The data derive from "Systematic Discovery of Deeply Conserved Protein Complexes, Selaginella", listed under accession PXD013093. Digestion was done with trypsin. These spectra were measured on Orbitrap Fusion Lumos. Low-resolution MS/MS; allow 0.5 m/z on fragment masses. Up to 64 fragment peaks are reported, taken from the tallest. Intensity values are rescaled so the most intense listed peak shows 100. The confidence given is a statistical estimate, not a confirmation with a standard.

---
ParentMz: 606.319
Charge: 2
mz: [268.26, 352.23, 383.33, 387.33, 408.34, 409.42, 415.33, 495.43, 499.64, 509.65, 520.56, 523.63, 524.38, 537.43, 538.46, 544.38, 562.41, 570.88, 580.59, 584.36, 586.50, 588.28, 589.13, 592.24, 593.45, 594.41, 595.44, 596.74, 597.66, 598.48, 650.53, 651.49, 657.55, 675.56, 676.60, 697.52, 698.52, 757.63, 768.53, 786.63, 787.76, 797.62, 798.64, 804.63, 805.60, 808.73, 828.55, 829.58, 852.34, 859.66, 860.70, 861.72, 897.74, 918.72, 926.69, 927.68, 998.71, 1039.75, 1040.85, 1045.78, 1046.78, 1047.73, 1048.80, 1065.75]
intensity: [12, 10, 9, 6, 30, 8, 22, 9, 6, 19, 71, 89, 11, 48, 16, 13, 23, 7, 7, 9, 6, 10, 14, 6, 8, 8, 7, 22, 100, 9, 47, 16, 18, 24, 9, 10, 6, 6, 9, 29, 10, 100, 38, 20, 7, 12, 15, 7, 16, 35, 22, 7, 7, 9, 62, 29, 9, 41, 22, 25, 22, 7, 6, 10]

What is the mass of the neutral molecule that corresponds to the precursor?
Neutral mass: 1210.623 Da; formula: (m/z − 1.00728) × 2.

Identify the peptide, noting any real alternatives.
1. ATLEFLENFK - secure

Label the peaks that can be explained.
b3-H2O at 268.26, a4 at 387.33, y3 at 408.34, y3 isotope at 409.42, b4 at 415.33, y8^2 at 520.56, y4 at 537.43, y4 isotope at 538.46, b5-H2O at 544.38, b5 at 562.41, y9^2 at 570.88, precursor-H2O^2 at 597.66, y5 at 650.53, y5 isotope at 651.49, b6-H2O at 657.55, b6 at 675.56, b6 isotope at 676.60, b7-H2O at 786.63, b7-H2O isotope at 787.76, y6 at 797.62, y6 isotope at 798.64, b7 at 804.63, b7 isotope at 805.60, b8 at 918.72, y7 at 926.69, y7 isotope at 927.68, y8 at 1039.75, y8 isotope at 1040.85, b9 at 1065.75

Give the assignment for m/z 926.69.
The annotation at m/z 926.69 is y7, which stands for the last 7 residues (EFLENFK), charge 1+.

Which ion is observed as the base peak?
The peak at m/z 597.66 is the ion precursor-H2O^2, which here means the whole peptide after loss of water.

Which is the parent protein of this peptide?
T-complex protein 1, zeta subunit (SELMODRAFT_161138, D8T584), residues 128 to 137; it is shared, with other genes numbering 1.